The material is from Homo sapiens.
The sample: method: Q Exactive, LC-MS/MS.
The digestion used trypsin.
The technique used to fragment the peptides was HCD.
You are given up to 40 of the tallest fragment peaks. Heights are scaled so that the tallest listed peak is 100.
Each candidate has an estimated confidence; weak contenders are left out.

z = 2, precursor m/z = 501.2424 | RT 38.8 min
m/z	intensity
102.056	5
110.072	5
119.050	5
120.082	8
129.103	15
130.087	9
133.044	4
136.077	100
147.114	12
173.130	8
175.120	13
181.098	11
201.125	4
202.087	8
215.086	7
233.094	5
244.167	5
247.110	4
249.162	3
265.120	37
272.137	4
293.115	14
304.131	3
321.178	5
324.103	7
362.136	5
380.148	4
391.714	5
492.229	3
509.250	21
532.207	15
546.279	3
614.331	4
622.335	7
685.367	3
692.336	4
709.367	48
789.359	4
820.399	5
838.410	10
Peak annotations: y1 +R at 175.120 | y4 +GYN at 509.250 | y5 +L at 622.335 | y6 +S at 709.367 | y7 +Q(+0.98) at 838.410 | b2 +YQ(+0.98) at 293.115 | b3 +S at 380.148 | y2-NH3 at 272.137 | y6-NH3 at 692.336 | y7-H2O at 820.399 | b3-H2O at 362.136 | a2 at 265.120 | internal-SL-CO at 173.130 | internal-SL at 201.125 | imm Y at 136.077
Interpretation: YQ(+0.98)SLGYNR
Estimated probability: 99%
PTMs: deamidation on Q2 | Formula: C44H64N12O15 | Theoretical neutral mass: 1000.4614 Da | Mass error: +8.8 ppm | Share of listed intensity explained: 64% | Protein: Alanine--glyoxylate aminotransferase 2, mitochondrial (AGXT2, Q9BYV1) | Protein's organism: Homo sapiens | Stretches of unproven order: G5-N7